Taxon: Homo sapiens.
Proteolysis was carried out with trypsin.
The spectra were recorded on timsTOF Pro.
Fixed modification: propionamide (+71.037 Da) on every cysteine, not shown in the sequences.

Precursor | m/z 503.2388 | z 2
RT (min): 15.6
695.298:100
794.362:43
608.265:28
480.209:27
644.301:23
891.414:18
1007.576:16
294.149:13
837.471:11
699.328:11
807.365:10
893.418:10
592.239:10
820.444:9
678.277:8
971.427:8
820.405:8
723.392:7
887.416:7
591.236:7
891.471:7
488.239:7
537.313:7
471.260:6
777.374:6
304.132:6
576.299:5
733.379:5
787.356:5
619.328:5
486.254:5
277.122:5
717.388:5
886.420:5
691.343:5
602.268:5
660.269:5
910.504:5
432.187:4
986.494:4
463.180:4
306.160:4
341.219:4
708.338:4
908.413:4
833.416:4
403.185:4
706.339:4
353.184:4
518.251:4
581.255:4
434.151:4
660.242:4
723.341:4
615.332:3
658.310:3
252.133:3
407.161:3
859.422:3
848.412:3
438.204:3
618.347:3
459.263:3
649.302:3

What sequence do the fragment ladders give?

Precursor at m/z 503.2388 and 2+, hence neutral mass 1004.463 Da.

y fragments, read from the C-terminus, starting with one water and one proton (19.018):
y2 306.160: +287.142 = a mass that would fit C(+71.04) + L/I, or M + R, or T + W
y3 480.209: +174.049 = C(+71.04)
y4 608.265: +128.056 = Q
y5 695.298: +87.033 = S
y6 794.362: +99.064 = V
y7 891.414: +97.052 = P
Step from the last y ion to MH+: 114.06 = N

The steps fix NPVSQC{287.142}, where a mass stands for residues that they leave open.

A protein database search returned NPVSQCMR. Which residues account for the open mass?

The gap of 287.142 is MR, calculated 287.142.
The whole peptide comes to 1004.453 Da, against 1004.463 measured.

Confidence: 0.99
Assignments: b3-17 at 294.15 | y2 at 306.16 | int. QCM at 434.15 | y3-17 at 463.18 | y3 at 480.21 | y4-17 at 591.24 | y4 at 608.27 | y5-17 at 678.28 | y5 at 695.30 | y6 at 794.36 | y7 at 891.41